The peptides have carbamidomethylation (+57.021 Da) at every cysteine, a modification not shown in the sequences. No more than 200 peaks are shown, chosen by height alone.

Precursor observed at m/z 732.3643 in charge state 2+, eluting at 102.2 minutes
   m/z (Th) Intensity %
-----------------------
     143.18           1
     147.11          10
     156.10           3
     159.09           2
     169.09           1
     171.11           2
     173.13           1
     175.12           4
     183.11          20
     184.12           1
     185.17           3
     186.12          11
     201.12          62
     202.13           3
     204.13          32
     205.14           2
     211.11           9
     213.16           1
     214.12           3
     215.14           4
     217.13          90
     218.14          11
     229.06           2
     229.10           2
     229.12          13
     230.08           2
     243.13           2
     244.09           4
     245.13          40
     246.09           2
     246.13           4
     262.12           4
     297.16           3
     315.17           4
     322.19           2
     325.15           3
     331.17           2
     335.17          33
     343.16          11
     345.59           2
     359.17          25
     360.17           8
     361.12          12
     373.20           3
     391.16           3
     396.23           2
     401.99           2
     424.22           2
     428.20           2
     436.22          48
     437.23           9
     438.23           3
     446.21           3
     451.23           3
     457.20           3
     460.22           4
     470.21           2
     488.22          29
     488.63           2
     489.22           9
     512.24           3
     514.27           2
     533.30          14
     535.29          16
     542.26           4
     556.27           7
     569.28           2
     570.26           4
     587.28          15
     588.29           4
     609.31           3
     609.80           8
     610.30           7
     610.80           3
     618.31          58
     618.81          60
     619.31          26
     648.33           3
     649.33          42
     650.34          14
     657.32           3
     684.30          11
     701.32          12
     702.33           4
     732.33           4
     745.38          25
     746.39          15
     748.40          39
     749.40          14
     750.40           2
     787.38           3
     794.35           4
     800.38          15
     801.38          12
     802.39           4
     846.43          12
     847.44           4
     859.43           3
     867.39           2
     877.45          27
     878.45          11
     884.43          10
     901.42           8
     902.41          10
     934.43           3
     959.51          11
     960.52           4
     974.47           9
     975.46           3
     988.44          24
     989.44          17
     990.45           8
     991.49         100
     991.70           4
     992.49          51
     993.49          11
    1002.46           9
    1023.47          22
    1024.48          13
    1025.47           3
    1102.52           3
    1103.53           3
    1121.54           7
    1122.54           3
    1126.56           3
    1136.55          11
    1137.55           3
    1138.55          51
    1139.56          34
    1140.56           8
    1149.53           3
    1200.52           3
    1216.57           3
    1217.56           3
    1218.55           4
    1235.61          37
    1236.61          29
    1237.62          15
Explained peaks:
- y1, 147.11
- y2-H2O, 186.12
- a2, 201.12
- a2 M+1, 202.13
- y2, 204.13
- y2 M+1, 205.14
- b2-H2O, 211.11
- internal VN, 214.12
- internal PF-CO, 217.13
- internal PF-CO M+1, 218.14
- b2, 229.12
- internal NE, 244.09
- internal PF, 245.13
- internal PF M+1, 246.13
- internal FN, 262.12
- internal NVT-H2O, 297.16
- internal NVT, 315.17
- internal NEV-H2O, 325.15
- y3, 335.17
- internal NEV, 343.16
- internal PFN, 359.17
- internal PFN M+1, 360.17
- internal FNE, 391.16
- y4, 436.22
- y4 M+1, 437.23
- internal NVTM, 446.21
- internal NEVN, 457.20
- internal PFNE, 488.22
- internal PFNE M+1, 489.22
- y5, 535.29
- b5-NH3, 570.26
- b5, 587.28
- b5 M+1, 588.29
- y11-H2O 2+, 609.31
- y11-NH3 2+, 609.80
- y11-NH3 2+ M+1, 610.30
- y11-NH3 2+ M+2, 610.80
- y11 2+, 618.31
- y11 2+ M+1, 618.81
- y11 2+ M+2, 619.31
- y6, 649.33
- y6 M+1, 650.34
- internal PFNEVN, 701.32
- internal PFNEVN M+1, 702.33
- y7, 748.40
- y7 M+1, 749.40
- y7 M+2, 750.40
- y8-H2O, 859.43
- y8, 877.45
- y8 M+1, 878.45
- y9, 991.49
- y9 M+1, 992.49
- y9 M+2, 993.49
- y10-NH3, 1121.54
- y10-NH3 M+1, 1122.54
- y10, 1138.55
- y10 M+1, 1139.56
- y10 M+2, 1140.56
- y11, 1235.61
- y11 M+1, 1236.61
Leading candidate: EVPFNEVNVTMGK
Confidence: confident
Other contenders: n/a
PTMs: none
Molecular formula: C64H102N16O21S
Precursor mass error: +1.0 ppm
Share of listed intensity explained: 72%
Protein's organism: Bdellovibrio bacteriovorus
Neutral mass: 1462.714 Da
Further peaks fit a co-eluting peptide: AQEWAHASAAIVITPDGTISR, charge 3, m/z 732.05; its peaks: y1 175.12, y5 533.30, y6 648.33, y7 745.38, b7 794.35, y8 846.43, y9 959.51, b10 1023.47, b11 1136.55

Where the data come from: Sample details: organism: Bdellovibrio bacteriovorus; material: cells; extract: whole cell extract; method: Q Exactive, HCD, 120 min gradient. Peptides were produced with trypsin as the protease. Fragmented by HCD.